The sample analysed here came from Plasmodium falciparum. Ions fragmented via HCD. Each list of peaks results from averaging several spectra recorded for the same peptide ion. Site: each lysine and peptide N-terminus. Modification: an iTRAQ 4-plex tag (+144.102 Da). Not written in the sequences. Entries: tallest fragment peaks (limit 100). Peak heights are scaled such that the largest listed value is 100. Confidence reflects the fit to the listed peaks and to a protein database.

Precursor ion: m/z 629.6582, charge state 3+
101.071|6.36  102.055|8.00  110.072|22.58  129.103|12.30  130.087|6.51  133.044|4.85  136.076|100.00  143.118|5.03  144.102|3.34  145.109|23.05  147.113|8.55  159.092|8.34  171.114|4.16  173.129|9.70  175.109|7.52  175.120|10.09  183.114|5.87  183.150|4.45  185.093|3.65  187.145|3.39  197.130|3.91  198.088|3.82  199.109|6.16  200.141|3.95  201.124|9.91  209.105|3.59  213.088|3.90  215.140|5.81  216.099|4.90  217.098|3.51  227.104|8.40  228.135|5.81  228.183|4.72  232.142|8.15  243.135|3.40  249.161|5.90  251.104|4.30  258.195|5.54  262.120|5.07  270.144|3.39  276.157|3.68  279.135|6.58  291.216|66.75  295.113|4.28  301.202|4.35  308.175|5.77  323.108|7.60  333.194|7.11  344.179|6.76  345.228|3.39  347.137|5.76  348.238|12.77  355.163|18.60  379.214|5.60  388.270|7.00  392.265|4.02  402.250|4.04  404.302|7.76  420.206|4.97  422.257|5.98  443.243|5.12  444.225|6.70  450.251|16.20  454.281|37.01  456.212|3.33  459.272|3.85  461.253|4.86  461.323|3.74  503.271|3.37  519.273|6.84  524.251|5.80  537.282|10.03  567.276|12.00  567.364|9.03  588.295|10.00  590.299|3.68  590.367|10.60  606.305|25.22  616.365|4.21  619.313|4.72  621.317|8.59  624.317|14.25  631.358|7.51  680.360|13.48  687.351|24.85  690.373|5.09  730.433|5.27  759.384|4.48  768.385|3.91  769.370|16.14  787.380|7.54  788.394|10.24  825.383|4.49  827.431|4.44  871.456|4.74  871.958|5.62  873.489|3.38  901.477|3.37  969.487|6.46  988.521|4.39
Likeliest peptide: M(ox)QFLFNTDYIYK
Estimated confidence: high, 99%
Modified residues: oxidation on M1
Calculated mass: 1885.9528 Da
Backbone bonds with an ion: 8 of 11
Order not fixed by the main ion series: M1-Q2, N6-D8
Peaks accounted for: 291.216 (y1); 454.281 (y2); 567.364 (y3); 730.433 (y4); 420.206 (b2); 567.276 (b3); 680.360 (b4); 827.431 (b5); 503.271 (b3-64); 616.365 (b4-64); 101.071 (Imm-Q); 136.076 (Imm-Y); 145.109 (cleaved tag)